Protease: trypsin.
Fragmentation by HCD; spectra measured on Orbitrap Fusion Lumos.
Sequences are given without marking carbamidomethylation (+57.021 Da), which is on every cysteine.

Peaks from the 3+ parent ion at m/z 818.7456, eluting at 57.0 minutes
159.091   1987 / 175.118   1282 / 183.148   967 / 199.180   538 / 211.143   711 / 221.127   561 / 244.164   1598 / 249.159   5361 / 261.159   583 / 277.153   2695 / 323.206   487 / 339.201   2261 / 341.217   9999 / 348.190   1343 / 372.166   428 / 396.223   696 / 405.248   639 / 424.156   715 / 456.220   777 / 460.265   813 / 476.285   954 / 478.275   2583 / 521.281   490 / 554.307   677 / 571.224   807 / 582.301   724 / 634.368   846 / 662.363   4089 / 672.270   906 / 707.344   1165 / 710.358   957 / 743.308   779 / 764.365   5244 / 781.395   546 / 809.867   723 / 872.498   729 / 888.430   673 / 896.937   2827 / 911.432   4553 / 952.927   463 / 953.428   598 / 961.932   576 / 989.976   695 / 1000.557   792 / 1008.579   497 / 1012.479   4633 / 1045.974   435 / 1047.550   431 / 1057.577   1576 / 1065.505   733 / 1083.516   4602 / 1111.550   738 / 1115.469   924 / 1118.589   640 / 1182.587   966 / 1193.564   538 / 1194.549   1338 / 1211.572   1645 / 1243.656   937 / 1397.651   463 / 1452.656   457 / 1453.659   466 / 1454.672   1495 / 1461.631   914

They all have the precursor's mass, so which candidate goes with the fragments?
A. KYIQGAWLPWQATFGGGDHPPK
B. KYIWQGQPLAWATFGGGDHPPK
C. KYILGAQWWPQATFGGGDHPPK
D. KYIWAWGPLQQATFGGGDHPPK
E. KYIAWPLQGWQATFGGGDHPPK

Candidate E.

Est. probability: 0.99
Fragment assignments: 159.091 W immonium, 183.148 PL-CO internal, 211.143 PL internal, 244.164 y2, 249.159 YI-CO internal, 277.153 YI internal, 323.206 y3-H2O, 339.201 PLQ internal, 341.217 y3, 348.190 YIA internal, 372.166 QGW internal, 396.223 PLQG internal, 405.248 b3, 456.220 y9²⁺, 460.265 y4-H2O, 476.285 b4, 478.275 y4, 582.301 PLQGW internal, 634.368 a5, 662.363 b5, 707.344 y7, 710.358 PLQGWQ internal, 764.365 y8, 872.498 b7, 888.430 y17-NH3²⁺, 896.937 y17²⁺, 911.432 y9, 989.976 y18²⁺, 1000.557 b8, 1012.479 y10, 1057.577 b9, 1065.505 y11-H2O, 1083.516 y11, 1193.564 y12-H2O, 1194.549 y12-NH3, 1211.572 y12, 1243.656 b10, 1397.651 y13, 1454.672 y14